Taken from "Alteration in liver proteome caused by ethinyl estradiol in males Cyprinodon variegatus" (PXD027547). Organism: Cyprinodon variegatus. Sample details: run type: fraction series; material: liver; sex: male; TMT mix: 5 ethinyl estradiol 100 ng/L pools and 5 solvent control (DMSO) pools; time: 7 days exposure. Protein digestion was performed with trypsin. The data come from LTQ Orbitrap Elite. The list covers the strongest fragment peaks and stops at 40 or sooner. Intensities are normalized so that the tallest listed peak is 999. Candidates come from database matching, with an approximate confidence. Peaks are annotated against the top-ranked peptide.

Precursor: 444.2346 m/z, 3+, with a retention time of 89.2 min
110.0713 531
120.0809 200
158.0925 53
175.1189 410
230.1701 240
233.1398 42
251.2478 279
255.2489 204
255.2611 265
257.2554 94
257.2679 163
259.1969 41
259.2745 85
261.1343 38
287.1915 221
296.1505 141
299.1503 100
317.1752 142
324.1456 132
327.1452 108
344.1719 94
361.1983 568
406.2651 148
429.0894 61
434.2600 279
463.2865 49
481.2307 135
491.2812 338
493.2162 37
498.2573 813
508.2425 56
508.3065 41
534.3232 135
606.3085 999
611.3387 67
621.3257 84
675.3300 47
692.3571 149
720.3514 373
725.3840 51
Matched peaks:
606.3085  b4+
498.2573  y3+
361.1983  y2+
110.0713  imm H
175.1189  y1+
720.3514  b5+
491.2812  b3+
434.2600  b2+
230.1701  whole tag
287.1915  b1+
120.0809  imm F
692.3571  a5+
406.2651  a2+
296.1505  int. HW-CO
481.2307  y3-NH3+
324.1456  int. HW
344.1719  y2-NH3+
611.3387  y4+
158.0925  y1-NH3+
725.3840  y5+
463.2865  a3+
259.1969  a1+
Candidates:
1. [TMT6plex]-GFGDNIHWR (prob. 99%)
Formula: C58[13C]4H88N17[15N]O15
Monoisotopic mass: 1329.6781 Da
Precursor mass error: +2.9 ppm
Share of listed intensity explained: 75%
Bonds covered: 8 of 8
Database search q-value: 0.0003
From protein: Thioredoxin domain-containing protein 12 (A0A3Q2D0S1)
Order not fixed by the main ion series: none